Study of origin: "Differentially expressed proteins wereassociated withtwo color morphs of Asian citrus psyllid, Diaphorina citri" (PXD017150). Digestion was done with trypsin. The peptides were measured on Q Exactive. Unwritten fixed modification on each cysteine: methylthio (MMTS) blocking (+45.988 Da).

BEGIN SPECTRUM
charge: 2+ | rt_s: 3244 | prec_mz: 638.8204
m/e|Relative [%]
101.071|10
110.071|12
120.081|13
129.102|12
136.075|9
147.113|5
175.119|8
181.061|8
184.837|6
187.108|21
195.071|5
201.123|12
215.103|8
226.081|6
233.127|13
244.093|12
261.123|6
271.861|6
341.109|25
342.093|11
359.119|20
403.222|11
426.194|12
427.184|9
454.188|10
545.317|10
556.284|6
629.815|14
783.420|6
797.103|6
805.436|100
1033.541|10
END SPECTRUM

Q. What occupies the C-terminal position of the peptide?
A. Arginine (R).

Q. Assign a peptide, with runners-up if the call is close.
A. QDDIPYWLAR, probability 0.99

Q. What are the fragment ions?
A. 175.12 y(1), 545.32 y(4), 805.44 y(6), 403.22 y(6)²⁺, 1033.54 y(8), 244.09 b(2), 359.12 b(3), 226.08 b(2)-H2O, 341.11 b(3)-H2O, 342.09 b(3)-NH3, 454.19 b(4)-H2O, 101.07 a(1), 629.82 prec-H2O²⁺, 233.13 int. PY-CO, 261.12 int. PY, 136.08 immonium Y